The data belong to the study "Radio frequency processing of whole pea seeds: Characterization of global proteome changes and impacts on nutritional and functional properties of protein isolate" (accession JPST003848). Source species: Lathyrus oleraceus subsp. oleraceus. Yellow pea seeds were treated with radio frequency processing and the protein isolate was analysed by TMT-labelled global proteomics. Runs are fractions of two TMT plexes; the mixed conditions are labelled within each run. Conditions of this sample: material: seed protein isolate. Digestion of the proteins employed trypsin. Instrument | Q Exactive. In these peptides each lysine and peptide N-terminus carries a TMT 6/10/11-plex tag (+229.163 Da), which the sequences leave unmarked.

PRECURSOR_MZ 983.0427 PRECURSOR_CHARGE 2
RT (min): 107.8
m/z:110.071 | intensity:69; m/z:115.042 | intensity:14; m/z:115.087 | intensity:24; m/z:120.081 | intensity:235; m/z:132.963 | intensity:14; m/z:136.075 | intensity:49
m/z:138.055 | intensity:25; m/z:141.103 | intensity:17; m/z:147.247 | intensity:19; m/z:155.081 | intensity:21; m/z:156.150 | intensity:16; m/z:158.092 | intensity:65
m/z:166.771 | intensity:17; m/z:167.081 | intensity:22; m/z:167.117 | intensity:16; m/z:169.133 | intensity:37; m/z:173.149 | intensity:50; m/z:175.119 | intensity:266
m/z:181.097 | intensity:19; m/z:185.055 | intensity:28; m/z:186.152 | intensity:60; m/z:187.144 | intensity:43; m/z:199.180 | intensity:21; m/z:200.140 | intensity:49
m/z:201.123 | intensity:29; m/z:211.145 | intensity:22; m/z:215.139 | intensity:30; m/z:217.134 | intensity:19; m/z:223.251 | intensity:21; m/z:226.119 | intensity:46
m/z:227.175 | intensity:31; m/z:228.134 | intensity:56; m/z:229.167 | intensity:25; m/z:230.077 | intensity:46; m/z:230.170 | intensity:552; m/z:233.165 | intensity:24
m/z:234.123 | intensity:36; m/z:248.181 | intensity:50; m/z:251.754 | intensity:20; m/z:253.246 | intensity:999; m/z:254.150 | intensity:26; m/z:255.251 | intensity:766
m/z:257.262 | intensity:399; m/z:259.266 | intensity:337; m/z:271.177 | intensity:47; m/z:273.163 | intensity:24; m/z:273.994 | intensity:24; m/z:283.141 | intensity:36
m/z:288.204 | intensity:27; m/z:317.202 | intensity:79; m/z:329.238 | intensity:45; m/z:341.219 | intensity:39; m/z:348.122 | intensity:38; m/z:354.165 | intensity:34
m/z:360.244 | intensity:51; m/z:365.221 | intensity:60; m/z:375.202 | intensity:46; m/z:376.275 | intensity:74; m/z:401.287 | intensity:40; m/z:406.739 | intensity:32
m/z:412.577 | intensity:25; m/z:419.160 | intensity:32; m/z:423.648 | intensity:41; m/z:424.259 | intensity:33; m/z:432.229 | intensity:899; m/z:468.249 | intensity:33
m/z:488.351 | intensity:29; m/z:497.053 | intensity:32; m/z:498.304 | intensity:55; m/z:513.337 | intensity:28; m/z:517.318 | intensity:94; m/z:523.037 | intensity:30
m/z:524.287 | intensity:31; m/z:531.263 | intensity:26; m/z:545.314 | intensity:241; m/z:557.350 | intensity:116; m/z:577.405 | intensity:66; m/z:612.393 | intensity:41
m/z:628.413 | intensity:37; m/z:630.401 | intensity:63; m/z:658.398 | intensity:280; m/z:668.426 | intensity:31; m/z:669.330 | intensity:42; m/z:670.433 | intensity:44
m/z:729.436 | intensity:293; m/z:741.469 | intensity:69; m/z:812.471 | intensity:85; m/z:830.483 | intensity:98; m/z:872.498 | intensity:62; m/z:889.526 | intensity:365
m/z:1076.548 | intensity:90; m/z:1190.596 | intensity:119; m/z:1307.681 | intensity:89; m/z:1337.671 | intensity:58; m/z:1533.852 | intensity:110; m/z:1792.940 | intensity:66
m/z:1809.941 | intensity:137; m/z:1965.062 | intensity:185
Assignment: SDILATMDNFLNLLR
Assignment confidence: 99%
Mods: only the fixed ones; Calculated mass: 1964.0604 Da; Error: +5.3 ppm; Share of listed intensity explained: 49%; Cleavages seen: 12 of 14; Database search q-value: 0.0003; Source protein: Pullulanase 1 (KIW84_064685, A0A9D4WD95); Protein positions: 815-829; Taxon: Pisum sativum; Measured neutral mass: 1964.071 Da
Matched peaks:
175.12 → y1
288.20 → y2
401.29 → y3
628.41 → y5
889.53 → y7
1307.68 → y11
1533.85 → y13
317.20 → b1
432.23 → b2
545.31 → b3
658.40 → b4
729.44 → b5
830.48 → b6
1076.55 → b8
1190.60 → b9
1337.67 → b10
158.09 → y1-NH3
271.18 → y2-NH3
498.30 → y4-NH3
872.50 → y7-NH3
812.47 → b6-H2O
517.32 → a3
630.40 → a4
1965.06 → precursor
341.22 → LNL internal
348.12 → TMD internal
375.20 → NFL internal
419.16 → ATMD internal
120.08 → F immonium
230.17 → intact tag